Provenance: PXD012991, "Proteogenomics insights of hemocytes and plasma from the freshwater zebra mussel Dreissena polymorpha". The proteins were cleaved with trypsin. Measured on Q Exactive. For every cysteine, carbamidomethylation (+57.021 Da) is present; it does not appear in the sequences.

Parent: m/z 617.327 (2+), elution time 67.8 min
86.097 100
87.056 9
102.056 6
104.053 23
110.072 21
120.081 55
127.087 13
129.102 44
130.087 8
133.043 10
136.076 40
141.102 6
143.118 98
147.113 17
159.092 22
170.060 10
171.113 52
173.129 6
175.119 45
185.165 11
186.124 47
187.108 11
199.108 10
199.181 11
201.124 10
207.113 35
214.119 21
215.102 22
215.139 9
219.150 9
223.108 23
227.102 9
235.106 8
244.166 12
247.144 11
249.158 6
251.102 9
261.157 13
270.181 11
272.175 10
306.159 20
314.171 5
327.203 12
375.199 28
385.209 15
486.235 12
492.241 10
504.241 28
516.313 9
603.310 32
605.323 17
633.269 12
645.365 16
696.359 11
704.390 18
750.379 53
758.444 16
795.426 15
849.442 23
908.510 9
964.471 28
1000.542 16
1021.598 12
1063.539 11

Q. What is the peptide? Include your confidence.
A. GIVDVFVENGGK
Confidence: almost certain, 99%

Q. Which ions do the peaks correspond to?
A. 86.097 = imm. L/I, 87.056 = imm. N, 102.056 = imm. E, 120.081 = imm. F, 129.102 = y1-H2O+, 130.087 = y1-NH3+, 143.118 = a2+, 147.113 = y1+, 171.113 = b2+, 186.124 = y2-H2O+, 187.108 = y2-NH3+, 215.102 = int VD, 219.150 = int VF-CO, 247.144 = int VF, 261.157 = y3+, 270.181 = b3+, 314.171 = int VDV, 375.199 = y4+, 385.209 = b4+, 486.235 = y5-H2O+, 504.241 = y5+, 603.310 = y6+, 750.379 = y7+, 849.442 = y8+, 964.471 = y9+, 1063.539 = y10+

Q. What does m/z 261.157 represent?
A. m/z 261.157 is assigned as y3+, that is, the last 3 residues (GGK), charge 1+.

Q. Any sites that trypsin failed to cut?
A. No.

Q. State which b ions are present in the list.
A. b2, b3 and b4.